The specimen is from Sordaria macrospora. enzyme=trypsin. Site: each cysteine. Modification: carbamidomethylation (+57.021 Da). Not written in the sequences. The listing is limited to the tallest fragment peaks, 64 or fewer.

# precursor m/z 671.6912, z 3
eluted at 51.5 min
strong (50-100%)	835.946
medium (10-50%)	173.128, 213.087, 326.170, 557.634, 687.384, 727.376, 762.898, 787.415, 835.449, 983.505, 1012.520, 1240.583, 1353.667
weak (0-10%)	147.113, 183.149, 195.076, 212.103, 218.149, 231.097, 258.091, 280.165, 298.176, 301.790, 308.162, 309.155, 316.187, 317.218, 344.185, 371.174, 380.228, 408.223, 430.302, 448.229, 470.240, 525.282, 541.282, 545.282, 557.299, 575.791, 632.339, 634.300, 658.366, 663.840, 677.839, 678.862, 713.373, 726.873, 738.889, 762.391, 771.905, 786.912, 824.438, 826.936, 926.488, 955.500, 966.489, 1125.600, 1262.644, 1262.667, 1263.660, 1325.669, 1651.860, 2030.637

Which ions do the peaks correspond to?
y1 +K at 147.113; y2 +A at 218.149; y3 +V at 317.218; y4 +L at 430.302; y6 +PC at 687.384; y7 +H at 824.438; y9 +ST at 1012.520; y10 +I at 1125.600; y11 +H at 1262.667; y14^2 +PNV at 786.912; y15^2 +P at 835.449; y15^3 at 557.299; b2 +[+42.0106]-TS at 231.097; b3 +L at 344.185; b12^2 at 663.840; y15-H2O at 1651.860; y15-NH3^2 at 826.936; y17-H2O^2 at 926.488; b2-H2O at 213.087; b3-H2O at 326.170; a3 at 316.187; internal SLP-H2O at 280.165; internal SLP at 298.176; internal PPN at 309.155; internal PCL at 371.174; internal PPNV at 408.223; internal PNVH at 448.229; internal PCLV at 470.240; internal PCLVA at 541.282; internal PPNVH at 545.282; internal PPNVHI at 658.366; y11 iso1 at 1263.660

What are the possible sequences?
  [+42.0106]-TSLPPNVHISTHPCLVAK (confident)